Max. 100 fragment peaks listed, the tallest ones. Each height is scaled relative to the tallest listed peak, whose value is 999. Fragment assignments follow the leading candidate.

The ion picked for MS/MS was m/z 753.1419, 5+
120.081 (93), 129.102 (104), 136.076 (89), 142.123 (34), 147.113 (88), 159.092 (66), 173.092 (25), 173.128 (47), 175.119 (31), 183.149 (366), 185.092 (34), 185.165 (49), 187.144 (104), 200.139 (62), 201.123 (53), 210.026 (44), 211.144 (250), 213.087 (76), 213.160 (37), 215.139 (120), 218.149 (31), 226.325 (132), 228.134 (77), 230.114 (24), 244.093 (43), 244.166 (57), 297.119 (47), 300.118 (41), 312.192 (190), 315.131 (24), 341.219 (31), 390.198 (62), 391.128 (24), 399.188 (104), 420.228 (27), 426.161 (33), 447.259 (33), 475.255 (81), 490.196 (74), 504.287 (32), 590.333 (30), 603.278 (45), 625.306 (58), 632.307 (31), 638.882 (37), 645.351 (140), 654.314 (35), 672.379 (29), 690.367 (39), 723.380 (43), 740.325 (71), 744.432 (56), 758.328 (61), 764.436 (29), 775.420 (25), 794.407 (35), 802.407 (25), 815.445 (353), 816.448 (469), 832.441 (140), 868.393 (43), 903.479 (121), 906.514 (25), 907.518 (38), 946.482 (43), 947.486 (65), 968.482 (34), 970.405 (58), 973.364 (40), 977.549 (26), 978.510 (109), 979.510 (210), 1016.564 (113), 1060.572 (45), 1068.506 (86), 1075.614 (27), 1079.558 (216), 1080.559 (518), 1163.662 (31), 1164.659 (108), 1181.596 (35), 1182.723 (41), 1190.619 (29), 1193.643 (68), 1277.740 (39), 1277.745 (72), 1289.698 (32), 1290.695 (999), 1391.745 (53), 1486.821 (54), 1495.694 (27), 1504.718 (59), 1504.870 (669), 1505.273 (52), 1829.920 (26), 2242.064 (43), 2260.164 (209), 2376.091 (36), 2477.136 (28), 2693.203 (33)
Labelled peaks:
175.119: y1 +R
625.306: y5
740.325: y6 +D
868.393: y7 +Q
1068.506: y9 +SL
1181.596: y10 +L
2376.091: y21
2477.136: y22 +T
2693.203: y24 +DT
758.328: b7
970.405: b9 +PD
120.081: immonium F
136.076: immonium Y
Assignment: MPHSASFPDVDTTSSYHAQDYGSVLSLQDHESPR (very likely)
Mods: none
Formula: C161H237N45O58S
Theoretical neutral mass: 3760.6700 Da
Precursor mass error: +0.8 ppm
Cleavages seen: 11 of 33
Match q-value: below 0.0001
Measured neutral mass: 3760.673 Da
Residues whose order the peaks leave open: M1-F7, P8-D9, D11-T12, S14-V24, S26-L27, H30-P33

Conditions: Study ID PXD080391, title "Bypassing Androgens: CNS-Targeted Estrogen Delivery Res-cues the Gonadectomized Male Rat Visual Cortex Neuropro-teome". The sample material stems from Rattus norvegicus. The sample: strain: Brown Norway; material: visual cortex. The peptides come from proteins digested with trypsin. Acquisition instrument: Orbitrap Exploris 480.